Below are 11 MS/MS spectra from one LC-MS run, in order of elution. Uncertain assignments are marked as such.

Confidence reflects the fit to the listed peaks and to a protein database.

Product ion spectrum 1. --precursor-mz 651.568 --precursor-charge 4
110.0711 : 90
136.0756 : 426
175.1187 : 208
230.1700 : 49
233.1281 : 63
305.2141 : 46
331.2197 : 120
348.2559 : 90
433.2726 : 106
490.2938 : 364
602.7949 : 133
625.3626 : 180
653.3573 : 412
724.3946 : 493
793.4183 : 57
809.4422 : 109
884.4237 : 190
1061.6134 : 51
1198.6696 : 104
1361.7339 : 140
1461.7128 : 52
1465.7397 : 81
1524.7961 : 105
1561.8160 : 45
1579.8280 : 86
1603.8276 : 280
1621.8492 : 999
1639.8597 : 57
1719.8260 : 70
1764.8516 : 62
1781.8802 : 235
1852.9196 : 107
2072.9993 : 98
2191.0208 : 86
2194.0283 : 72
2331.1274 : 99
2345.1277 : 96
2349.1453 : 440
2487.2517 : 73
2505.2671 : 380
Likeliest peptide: [TMTpro]-QGYAC[Carbamidomethyl]PYYHNS[Phospho]K[TMTpro]DRR
Match probability: 0.99
Intensity explained: 65%; Organism: Rattus norvegicus
Peak labels: immonium H = 110.0711, immonium Y = 136.0756, y1 = 175.1187, tag ion = 305.2141, y2 = 331.2197, b1 = 433.2726, b2 = 490.2938, a3 = 625.3626, b3 = 653.3573, b4 = 724.3946, b5 = 884.4237, y6-H3PO4 = 1061.6134, y7-H3PO4 = 1198.6696, y8-H3PO4 = 1361.7339, y9-H3PO4 = 1524.7961, y10-H3PO4 = 1621.8492, y10 = 1719.8260, y11-H3PO4 = 1781.8802, y12-H3PO4 = 1852.9196, y14-H3PO4 = 2072.9993

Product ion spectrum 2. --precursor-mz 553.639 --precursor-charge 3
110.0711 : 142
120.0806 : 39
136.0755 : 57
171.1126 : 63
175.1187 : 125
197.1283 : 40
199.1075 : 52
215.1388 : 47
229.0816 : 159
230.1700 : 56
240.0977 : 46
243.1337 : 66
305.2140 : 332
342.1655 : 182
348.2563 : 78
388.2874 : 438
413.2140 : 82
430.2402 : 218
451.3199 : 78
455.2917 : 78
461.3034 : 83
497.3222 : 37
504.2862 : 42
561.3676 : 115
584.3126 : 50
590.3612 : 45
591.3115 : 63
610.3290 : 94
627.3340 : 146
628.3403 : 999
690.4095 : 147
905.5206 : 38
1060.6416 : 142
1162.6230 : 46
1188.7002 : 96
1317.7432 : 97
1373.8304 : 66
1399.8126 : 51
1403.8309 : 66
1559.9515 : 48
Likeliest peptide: [Acetyl]-GEIEQK[TMTpro]PTPASR
Match probability: 0.99
Intensity explained: 62%; Organism: Rattus norvegicus
Peak labels: int. PT-CO = 171.1126, y1 = 175.1187, int. PT = 199.1075, int. EI-CO = 215.1388, b2 = 229.0816, int. EI = 243.1337, tag ion = 305.2140, b3 = 342.1655, y4-NH3 = 413.2140, y4 = 430.2402, int. QK[TMTpro] = 561.3676, y6-H2O = 610.3290, y6 = 628.3403, int. EQK[TMTpro] = 690.4095, y7 = 1060.6416, y8 = 1188.7002, y9 = 1317.7432

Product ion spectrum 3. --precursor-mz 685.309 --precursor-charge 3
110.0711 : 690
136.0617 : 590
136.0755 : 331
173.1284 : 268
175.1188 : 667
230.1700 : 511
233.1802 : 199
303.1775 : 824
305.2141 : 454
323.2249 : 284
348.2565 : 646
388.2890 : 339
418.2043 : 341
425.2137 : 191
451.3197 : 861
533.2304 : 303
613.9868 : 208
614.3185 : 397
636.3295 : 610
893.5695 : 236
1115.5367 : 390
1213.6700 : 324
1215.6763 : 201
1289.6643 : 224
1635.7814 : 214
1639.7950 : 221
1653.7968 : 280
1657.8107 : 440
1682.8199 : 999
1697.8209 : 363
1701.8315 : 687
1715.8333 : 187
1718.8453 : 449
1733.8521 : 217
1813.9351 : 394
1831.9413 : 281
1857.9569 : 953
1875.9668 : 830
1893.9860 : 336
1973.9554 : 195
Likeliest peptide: [TMTpro]-K[TMTpro]SS[Phospho]TS[Phospho]FDDDAGR
Match probability: 0.40
Other contenders: [TMTpro]-K[TMTpro]S[Phospho]STS[Phospho]FDDDAGR - 0.20; [TMTpro]-K[TMTpro]SS[Phospho]T[Phospho]SFDDDAGR - 0.15; [TMTpro]-K[TMTpro]SST[Phospho]S[Phospho]FDDDAGR - 0.10
The doubt is over which residue is modified.
Organism: Rattus norvegicus
Peak labels (top candidate): y1 = 175.1188, y3 = 303.1775, tag ion = 305.2141, y4 = 418.2043, y5 = 533.2304, b3-H3PO4 = 893.5695, b9-H3PO4 = 1653.7968

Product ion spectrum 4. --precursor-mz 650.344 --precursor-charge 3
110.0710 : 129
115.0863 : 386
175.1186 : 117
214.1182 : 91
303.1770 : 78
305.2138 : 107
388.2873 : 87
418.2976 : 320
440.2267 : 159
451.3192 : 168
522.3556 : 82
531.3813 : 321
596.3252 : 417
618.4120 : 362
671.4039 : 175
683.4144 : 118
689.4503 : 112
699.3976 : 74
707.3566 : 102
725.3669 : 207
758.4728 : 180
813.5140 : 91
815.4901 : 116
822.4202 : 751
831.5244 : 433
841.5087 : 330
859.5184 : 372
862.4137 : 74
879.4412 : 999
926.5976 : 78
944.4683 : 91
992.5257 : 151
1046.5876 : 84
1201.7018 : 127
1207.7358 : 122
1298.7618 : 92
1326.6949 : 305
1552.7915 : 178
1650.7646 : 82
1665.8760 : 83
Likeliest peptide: [TMTpro]-ILSAS[Phospho]TIGPEGVHQR
Match probability: 0.80
Other contenders: [TMTpro]-ILSAST[Phospho]IGPEGVHQR - 0.20
The doubt is over which residue is modified.
Peak labels (top candidate): immonium H = 110.0710, y1 = 175.1186, y2 = 303.1770, tag ion = 305.2138, b1 = 418.2976, y8(2+) = 440.2267, b2 = 531.3813, y5 = 596.3252, b3 = 618.4120, b4 = 689.4503, y6-H2O = 707.3566, y6 = 725.3669, b5-H3PO4 = 758.4728, y7 = 822.4202, b6-H3PO4 = 859.5184, y8-NH3 = 862.4137, y8 = 879.4412, y9 = 992.5257

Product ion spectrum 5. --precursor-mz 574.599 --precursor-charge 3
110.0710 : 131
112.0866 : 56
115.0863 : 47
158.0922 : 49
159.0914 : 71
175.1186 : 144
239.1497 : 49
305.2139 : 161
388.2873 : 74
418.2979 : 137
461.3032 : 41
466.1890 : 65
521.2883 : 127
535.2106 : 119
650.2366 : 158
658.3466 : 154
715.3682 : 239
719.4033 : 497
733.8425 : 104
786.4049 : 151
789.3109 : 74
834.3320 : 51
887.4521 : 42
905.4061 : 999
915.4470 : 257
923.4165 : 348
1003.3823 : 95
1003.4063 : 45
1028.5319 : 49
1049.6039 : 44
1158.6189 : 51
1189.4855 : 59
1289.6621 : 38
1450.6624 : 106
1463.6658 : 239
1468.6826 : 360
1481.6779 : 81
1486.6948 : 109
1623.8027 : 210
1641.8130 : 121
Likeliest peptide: [TMTpro]-LWDVRDS[Phospho]MC[Carbamidomethyl]R
Match probability: 0.99
Intensity explained: 44%
Peak labels: immonium R-NH3 = 112.0866, y1-NH3 = 158.0922, immonium W = 159.0914, y1 = 175.1186, tag ion = 305.2139, b1 = 418.2979, y3 = 466.1890, y4-H3PO4 = 535.2106, y5-H3PO4 = 650.2366, b3 = 719.4033, y7-H3PO4 = 905.4061, y7 = 1003.3823, b7-H3PO4 = 1158.6189, b8-H3PO4 = 1289.6621

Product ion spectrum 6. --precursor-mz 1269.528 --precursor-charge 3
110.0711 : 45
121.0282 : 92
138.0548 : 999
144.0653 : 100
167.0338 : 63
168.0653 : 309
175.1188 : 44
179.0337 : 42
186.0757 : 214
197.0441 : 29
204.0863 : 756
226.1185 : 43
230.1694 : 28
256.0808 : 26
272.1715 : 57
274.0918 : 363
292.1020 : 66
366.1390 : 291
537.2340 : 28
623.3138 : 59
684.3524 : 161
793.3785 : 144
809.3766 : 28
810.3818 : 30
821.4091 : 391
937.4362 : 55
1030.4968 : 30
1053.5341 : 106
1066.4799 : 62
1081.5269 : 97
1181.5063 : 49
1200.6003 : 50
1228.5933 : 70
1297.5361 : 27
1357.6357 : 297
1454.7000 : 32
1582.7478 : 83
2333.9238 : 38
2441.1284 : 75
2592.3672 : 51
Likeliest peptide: [TMTpro]-TYDHPYFEPQYGS[Phospho]PAEEDDDEQGESYTPR
Match probability: 0.95
Intensity explained: 31%; Organism: Rattus norvegicus
Peak labels: immonium H = 110.0711, y1 = 175.1188, y2 = 272.1715, int. PYFE = 537.2340, y5 = 623.3138, b3 = 684.3524, y7 = 809.3766, b4 = 821.4091, y8 = 937.4362, a6 = 1053.5341, y9 = 1066.4799, b6 = 1081.5269, y10 = 1181.5063, a7 = 1200.6003, b7 = 1228.5933, b8 = 1357.6357, b9 = 1454.7000, b10 = 1582.7478

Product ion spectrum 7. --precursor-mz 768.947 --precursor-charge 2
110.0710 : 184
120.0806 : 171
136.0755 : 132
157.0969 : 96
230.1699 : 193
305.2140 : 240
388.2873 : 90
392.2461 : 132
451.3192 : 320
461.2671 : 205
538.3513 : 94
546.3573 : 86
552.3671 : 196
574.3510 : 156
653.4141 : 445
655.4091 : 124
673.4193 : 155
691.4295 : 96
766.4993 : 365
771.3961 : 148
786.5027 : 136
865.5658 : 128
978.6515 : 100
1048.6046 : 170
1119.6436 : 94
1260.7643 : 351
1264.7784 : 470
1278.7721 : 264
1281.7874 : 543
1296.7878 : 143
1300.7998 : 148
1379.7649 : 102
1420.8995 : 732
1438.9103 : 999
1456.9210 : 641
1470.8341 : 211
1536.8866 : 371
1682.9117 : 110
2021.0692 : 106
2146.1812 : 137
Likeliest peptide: [TMTpro]-SS[Phospho]LVITTK[TMTpro]
Match probability: 0.98
Intensity explained: 32%
Peak labels: tag ion = 305.2140, b1 = 392.2461, y1 = 451.3192, b2-H3PO4 = 461.2671, y2 = 552.3671, b3-H3PO4 = 574.3510, y3 = 653.4141, b4-H3PO4 = 673.4193, y4 = 766.4993, b4 = 771.3961, b5-H3PO4 = 786.5027, y5 = 865.5658, y6 = 978.6515, precursor = 1536.8866

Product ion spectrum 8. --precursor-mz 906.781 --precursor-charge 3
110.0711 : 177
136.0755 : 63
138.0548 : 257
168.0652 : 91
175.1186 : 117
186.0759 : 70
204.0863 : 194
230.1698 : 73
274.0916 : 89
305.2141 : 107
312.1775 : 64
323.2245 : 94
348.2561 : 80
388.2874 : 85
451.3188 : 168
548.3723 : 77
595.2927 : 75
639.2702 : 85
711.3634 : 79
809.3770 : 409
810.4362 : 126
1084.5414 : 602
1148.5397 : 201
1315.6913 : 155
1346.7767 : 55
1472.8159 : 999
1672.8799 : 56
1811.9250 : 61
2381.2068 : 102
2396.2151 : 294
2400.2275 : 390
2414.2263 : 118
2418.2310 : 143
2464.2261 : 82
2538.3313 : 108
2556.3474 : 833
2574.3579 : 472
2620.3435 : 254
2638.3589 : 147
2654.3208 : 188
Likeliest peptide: [TMTpro]-YENVPLIGRGS[Phospho]PPPTYSPSM[Oxidation]R
Match probability: 0.85
Intensity explained: 30%
Peak labels: immonium Y = 136.0755, y1 = 175.1186, tag ion = 305.2141, b3 = 711.3634, b4 = 810.4362, y10-CH4SO = 1084.5414, y10 = 1148.5397, b9 = 1346.7767, b11-H3PO4 = 1472.8159

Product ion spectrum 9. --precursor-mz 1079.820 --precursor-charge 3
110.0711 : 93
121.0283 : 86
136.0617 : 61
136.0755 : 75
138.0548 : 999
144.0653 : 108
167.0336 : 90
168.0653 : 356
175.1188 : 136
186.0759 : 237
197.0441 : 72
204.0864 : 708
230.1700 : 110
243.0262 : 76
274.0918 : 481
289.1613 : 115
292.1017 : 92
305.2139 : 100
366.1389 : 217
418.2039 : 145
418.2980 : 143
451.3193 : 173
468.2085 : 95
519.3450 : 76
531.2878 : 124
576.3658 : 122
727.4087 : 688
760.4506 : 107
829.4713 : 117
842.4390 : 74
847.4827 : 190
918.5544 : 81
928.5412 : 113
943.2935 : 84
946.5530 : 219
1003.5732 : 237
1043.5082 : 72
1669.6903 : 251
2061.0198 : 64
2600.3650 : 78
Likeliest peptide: [TMTpro]-LTGPSSVGPGPTDPDS[Phospho]DDDNSDPVIENR
Match probability: 0.90
Other contenders: [TMTpro]-LTGPSSVGPGPT[Phospho]DPDSDDDNSDPVIENR - 0.05
The doubt is over which residue is modified.
Intensity explained: 43%; Organism: Rattus norvegicus
Peak labels (top candidate): y1 = 175.1188, y2 = 289.1613, tag ion = 305.2139, y3 = 418.2039, b1 = 418.2980, int. PGPTD = 468.2085, b2 = 519.3450, y4 = 531.2878, b3 = 576.3658, y6 = 727.4087, b5 = 760.4506, b6-H2O = 829.4713, y7 = 842.4390, b6 = 847.4827, a7 = 918.5544, b7-H2O = 928.5412, b7 = 946.5530, b8 = 1003.5732, y9 = 1043.5082, y15-H3PO4 = 1669.6903

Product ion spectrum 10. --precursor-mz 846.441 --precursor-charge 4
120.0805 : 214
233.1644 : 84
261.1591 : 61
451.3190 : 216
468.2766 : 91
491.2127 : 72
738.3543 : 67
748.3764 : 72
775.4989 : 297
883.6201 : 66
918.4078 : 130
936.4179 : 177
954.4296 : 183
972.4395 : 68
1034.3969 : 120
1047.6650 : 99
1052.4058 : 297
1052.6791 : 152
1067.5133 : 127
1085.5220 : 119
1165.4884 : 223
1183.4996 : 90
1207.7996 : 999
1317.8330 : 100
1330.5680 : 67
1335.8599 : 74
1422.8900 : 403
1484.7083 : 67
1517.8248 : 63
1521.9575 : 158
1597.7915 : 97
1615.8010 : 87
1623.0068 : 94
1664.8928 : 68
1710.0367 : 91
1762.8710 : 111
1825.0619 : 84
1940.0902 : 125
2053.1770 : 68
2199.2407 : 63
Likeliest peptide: [TMTpro]-K[TMTpro]YSS[Phospho]C[Carbamidomethyl]STIFLDDSTVSQPNLK[TMTpro]
Match probability: 0.20
Other contenders: [TMTpro]-K[TMTpro]YS[Phospho]SC[Carbamidomethyl]STIFLDDSTVSQPNLK[TMTpro] - 0.20; [TMTpro]-K[TMTpro]YSSC[Carbamidomethyl]S[Phospho]TIFLDDSTVSQPNLK[TMTpro] - 0.15
The doubt is over which residue is modified.
Peak labels (top candidate): immonium F = 120.0805, y1 = 451.3190, int. FLDD = 491.2127, y4 = 775.4989, b7-H2O = 1484.7083, b8-H3PO4 = 1517.8248, b8-H2O = 1597.7915, b8 = 1615.8010, b9-H3PO4 = 1664.8928, b9 = 1762.8710

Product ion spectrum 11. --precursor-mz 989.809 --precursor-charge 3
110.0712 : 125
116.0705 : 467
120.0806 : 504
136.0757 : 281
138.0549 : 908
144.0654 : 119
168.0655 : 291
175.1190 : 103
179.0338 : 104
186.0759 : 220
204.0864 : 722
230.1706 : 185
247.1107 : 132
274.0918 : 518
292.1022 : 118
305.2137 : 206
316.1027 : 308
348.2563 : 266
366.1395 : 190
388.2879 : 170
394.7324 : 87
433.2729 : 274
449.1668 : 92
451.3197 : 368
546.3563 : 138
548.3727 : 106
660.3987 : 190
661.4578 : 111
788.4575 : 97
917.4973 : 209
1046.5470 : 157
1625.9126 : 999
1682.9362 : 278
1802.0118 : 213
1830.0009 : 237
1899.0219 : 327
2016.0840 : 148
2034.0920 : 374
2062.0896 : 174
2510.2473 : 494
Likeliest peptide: [TMTpro]-QINQEEFK[TMTpro]GFS[Phospho]YFGEDLMP
Match probability: 0.98
Intensity explained: 50%; Organism: Rattus norvegicus
Peak labels: y1 = 116.0705, immonium F = 120.0806, immonium Y = 136.0757, y2 = 247.1107, tag ion = 305.2137, b1 = 433.2729, int. FGED = 449.1668, b2 = 546.3563, b3 = 660.3987, b4 = 788.4575, b5 = 917.4973, b6 = 1046.5470, b8 = 1625.9126, b9 = 1682.9362, a10 = 1802.0118, b10 = 1830.0009, b11-H3PO4 = 1899.0219, b12-H3PO4 = 2062.0896, b16-H3PO4 = 2510.2473

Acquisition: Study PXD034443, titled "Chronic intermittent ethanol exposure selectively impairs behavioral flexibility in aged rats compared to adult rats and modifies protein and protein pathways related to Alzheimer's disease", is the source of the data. Sample from Rattus norvegicus. The digestion used trypsin. Instrument of acquisition: Q Exactive HF.